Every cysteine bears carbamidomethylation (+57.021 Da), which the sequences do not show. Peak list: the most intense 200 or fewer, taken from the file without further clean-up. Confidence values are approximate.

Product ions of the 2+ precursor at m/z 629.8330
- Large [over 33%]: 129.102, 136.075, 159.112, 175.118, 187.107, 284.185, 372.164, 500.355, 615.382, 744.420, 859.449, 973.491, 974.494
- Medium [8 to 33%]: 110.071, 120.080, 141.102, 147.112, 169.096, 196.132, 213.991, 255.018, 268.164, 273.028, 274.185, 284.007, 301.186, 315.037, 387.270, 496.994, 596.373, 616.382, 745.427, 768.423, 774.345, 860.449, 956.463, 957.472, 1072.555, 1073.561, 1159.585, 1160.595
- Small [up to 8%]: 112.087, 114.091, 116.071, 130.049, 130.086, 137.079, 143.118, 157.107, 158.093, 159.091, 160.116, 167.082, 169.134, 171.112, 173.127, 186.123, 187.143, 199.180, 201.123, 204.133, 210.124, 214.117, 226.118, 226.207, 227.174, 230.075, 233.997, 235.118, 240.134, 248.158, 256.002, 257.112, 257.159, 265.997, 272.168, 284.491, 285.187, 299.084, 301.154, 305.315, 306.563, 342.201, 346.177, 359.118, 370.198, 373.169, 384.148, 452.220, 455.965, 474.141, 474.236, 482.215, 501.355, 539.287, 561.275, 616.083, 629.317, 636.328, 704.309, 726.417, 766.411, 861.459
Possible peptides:
- VSVNDEDLLVR	99%
Mods: none
Molecular formula: C53H91N15O20
Calculated mass: 1257.6565 Da
Precursor error: -4.0 ppm
Explained intensity: 57%
Backbone bonds with an ion: 10 of 10
Protein's organism: Homo sapiens
Labelled peaks:
ion	m/z
y1	175.12
y2	274.19
y3	387.27
y4	500.36
y5	615.38
y6	744.42
y7	859.45
y8	973.49
y9	1072.56
y10	1159.59
b2	187.11
y1-H2O	157.11
y1-NH3	158.09
y2-NH3	257.16
y6-H2O	726.42
y8-NH3	956.46
b2-H2O	169.10
b3-H2O	268.16
a2	159.11
internal VN-CO	186.12
internal LL-CO	199.18
internal VN	214.12
internal LL	227.17
internal ND	230.08
internal DLL	342.20
internal NDE	359.12
R-NH3 immonium	112.09
a2 isotope	160.12
y4 isotope	501.36
y5 isotope	616.38
y6 isotope	745.43
y7 isotope	860.45
y7 2nd isotope	861.46
y8-NH3 isotope	957.47
y8 isotope	974.49
y9 isotope	1073.56
y10 isotope	1160.60

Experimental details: The sample was prepared from Homo sapiens. Fragmentation type: HCD.